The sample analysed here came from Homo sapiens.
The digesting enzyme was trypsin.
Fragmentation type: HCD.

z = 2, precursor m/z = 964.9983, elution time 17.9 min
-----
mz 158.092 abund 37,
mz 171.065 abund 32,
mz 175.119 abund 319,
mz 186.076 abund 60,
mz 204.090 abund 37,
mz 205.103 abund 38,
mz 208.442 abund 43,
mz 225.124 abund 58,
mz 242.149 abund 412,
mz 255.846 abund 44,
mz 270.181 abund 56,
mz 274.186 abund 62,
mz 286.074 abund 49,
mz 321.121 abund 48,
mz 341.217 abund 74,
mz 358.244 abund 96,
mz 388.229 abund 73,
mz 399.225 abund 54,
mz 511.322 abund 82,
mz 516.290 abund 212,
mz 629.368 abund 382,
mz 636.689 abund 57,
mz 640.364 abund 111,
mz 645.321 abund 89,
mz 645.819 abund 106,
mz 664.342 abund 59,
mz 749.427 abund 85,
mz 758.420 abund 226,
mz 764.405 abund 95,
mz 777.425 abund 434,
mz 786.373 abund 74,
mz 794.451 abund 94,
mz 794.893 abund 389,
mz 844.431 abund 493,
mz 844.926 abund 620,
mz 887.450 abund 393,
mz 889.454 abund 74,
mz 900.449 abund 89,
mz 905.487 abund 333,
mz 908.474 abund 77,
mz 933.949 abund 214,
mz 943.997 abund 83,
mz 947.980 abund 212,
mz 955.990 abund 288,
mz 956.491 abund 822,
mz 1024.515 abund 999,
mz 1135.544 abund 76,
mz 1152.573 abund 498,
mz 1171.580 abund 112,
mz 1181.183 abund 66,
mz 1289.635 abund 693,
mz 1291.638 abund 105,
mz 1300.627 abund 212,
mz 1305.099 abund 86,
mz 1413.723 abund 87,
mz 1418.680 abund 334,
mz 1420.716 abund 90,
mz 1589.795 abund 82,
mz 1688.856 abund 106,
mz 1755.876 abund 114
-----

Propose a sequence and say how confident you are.
LQVK(+42.01)EHQHEEIQNVR
Confidence: 0.99

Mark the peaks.
y1-NH3 at 158.092, y1 at 175.119, b2-NH3 at 225.124, b2 at 242.149, internal VK(+42.01) at 270.181, y2 at 274.186, b3 at 341.217, y3 at 388.229, internal VK(+42.01)E at 399.225, b4 at 511.322, y4 at 516.290, y5 at 629.368, b5 at 640.364, y10++ at 645.321, y10++ iso1 at 645.819, a6 at 749.427, y6 at 758.420, b6 at 777.425, y12-NH3++ at 786.373, y12++ at 794.893, y13++ at 844.431, y13++ iso1 at 844.926, y7 at 887.450, b7 at 905.487, p-H2O++ at 955.990, p-NH3++ at 956.491, y8 at 1024.515, y9-NH3 at 1135.544, y9 at 1152.573, b9 at 1171.580, y10 at 1289.635, b10 at 1300.627, b11 at 1413.723, y11 at 1418.680